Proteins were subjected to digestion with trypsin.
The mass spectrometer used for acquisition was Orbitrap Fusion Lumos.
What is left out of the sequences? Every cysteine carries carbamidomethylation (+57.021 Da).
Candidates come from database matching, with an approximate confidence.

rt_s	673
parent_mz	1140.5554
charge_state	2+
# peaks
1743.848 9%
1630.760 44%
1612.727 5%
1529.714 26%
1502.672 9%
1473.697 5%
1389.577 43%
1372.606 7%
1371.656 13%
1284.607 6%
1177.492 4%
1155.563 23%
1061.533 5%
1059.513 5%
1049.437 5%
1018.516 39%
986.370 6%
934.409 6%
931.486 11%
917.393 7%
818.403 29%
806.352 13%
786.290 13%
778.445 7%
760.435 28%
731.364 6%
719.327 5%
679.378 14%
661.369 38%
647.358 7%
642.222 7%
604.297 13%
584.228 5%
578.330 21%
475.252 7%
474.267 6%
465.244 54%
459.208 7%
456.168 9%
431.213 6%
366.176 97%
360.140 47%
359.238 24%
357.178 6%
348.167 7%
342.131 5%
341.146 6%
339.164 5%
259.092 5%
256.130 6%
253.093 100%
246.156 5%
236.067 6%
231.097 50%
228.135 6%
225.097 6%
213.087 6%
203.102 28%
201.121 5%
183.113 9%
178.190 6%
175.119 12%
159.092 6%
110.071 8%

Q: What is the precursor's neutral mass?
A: Mass (neutral) 2279.096 Da, computed as (m/z − 1.00728) × 2.

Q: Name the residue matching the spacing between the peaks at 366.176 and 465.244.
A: The difference is 99.068, which corresponds to valine (V), residue mass 99.068.

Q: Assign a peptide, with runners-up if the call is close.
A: DHIVLTVLPDQDQSDEAQEK
Estimated probability: 0.99
Competing matches: none found

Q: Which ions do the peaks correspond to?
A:
110.071  imm H
183.113  TV-H2O internal
201.121  TV internal
213.087  PD internal
225.097  a2
253.093  b2
341.146  PDQ internal
348.167  b3-H2O
366.176  b3
465.244  b4
475.252  y4
578.330  b5
584.228  PDQDQ internal
604.297  y5
661.369  b6-H2O
679.378  b6
719.327  y6
760.435  b7-H2O
778.445  b7
806.352  y7
917.393  y8-NH3
934.409  y8
1049.437  y9
1177.492  y10
1389.577  y12
1502.672  y13

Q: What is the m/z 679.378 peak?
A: For m/z 679.378, the assignment is b6: the first 6 residues (DHIVLT), charge 1+.

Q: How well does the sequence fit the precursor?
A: The m/z calculates to 1140.5531, so the error is +2.0 ppm.